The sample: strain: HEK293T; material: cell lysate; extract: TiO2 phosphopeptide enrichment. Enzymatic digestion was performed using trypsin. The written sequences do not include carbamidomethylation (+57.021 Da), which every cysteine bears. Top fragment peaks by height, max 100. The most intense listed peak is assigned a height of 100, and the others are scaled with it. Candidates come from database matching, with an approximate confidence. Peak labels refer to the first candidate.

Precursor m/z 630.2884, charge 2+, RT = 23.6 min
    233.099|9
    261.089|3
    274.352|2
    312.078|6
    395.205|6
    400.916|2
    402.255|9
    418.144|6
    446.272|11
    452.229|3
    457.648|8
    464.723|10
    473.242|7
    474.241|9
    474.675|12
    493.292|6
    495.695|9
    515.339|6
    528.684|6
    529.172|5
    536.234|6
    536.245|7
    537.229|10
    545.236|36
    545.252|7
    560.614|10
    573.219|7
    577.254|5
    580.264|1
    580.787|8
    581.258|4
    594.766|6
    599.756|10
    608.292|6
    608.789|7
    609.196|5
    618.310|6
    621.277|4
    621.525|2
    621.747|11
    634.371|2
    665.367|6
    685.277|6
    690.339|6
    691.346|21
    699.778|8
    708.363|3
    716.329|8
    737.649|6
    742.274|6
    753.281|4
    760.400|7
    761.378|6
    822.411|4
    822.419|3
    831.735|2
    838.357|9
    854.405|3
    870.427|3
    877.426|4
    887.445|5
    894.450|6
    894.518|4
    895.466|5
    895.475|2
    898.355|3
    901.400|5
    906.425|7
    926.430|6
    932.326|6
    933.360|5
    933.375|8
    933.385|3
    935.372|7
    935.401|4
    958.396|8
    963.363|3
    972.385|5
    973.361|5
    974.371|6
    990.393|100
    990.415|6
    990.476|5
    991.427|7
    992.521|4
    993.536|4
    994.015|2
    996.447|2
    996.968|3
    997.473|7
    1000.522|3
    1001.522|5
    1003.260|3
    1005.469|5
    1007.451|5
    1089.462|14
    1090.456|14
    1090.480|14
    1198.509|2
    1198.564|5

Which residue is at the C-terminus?
Arginine, symbol R.

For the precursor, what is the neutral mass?
With 1.00728 as the proton mass, (m/z − 1.00728) × 2 = 1258.562 Da.

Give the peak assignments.
446.27	y4
495.70	y8(2+)
529.17	internal-VGY[+79.9663]E
536.23	y9-H2O(2+)
545.24	y9(2+)
594.77	y10(2+)
621.28	p-H2O(2+)
690.34	y6
933.38	y7
972.39	b9
973.36	y8-NH3
974.37	y8-NH3+i
990.39	y8
1089.46	y9
1090.46	y9+i

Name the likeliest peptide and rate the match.
AVVGY[+79.9663]EDGTIR, probability 99%

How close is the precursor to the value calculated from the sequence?
With a calculated m/z of 630.2870, the error comes to +2.2 ppm.

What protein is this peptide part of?
Angio-associated migratory cell protein (AAMP, Q13685), residues 230 to 240.

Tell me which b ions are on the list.
b9.

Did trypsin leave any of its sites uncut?
There are none.